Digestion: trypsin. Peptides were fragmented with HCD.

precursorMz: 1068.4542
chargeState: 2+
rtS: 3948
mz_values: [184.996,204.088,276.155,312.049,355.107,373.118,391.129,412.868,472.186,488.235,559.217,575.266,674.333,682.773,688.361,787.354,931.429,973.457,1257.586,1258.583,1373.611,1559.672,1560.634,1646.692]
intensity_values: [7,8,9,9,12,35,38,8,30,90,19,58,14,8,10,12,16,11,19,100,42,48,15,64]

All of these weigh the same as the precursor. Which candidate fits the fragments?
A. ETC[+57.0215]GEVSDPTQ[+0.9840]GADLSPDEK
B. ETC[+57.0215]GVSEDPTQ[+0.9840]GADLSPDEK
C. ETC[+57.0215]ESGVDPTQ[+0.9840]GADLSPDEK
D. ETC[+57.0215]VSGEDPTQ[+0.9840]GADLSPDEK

D, that is, ETC[+57.0215]VSGEDPTQ[+0.9840]GADLSPDEK. Ion types: b and y; matched: 8 for A, 8 for B, 8 for C and 10 for D.

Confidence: firm, 99%
Marked peaks: 276.155 (y(2)) | 488.235 (y(4)) | 575.266 (y(5)) | 688.361 (y(6)) | 931.429 (y(9)) | 1258.583 (y(12)) | 1373.611 (y(13)) | 1559.672 (y(15)) | 1646.692 (y(16)) | 391.129 (b(3)) | 373.118 (b(3)-H2O) | 472.186 (b(4)-H2O) | 559.217 (b(5)-H2O)